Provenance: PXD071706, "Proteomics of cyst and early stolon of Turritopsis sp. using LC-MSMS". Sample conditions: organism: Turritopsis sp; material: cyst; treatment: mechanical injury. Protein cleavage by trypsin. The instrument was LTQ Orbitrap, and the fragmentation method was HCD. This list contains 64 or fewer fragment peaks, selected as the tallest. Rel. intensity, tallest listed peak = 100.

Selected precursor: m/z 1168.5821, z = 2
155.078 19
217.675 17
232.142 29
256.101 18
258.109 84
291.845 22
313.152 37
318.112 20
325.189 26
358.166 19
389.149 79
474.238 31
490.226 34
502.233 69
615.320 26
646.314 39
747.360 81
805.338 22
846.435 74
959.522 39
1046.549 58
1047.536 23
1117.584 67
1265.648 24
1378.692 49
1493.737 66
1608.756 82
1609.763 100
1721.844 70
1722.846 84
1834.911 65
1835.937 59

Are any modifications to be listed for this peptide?
No, none to report.

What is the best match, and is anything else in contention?
AADMILLDDNFASIVTGVEEGR
Assignment confidence: 99%
Other possibilities: none

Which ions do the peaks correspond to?
y2 (232.142), b3 (258.109), int ADM (318.112), b4 (389.149), a5 (474.238), y4 (490.226), b5 (502.233), b6 (615.320), y6 (646.314), y7 (747.360), y8 (846.435), y9 (959.522), y10 (1046.549), y11 (1117.584), y13 (1378.692), y14 (1493.737), y15 (1608.756), y15+i (1609.763), y16 (1721.844), y16+i (1722.846), y17 (1834.911)

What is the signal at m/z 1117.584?
The m/z 1117.584 peak is y11, meaning the last 11 residues (ASIVTGVEEGR), charge 1+.

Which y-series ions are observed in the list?
y2, y4, y6, y7, y8, y9, y10, y11, y13, y14, y15, y16 and y17.

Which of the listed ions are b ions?
b3, b4, b5 and b6.

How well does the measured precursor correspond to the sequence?
The m/z calculates to 1168.5756, so the error is +5.6 ppm.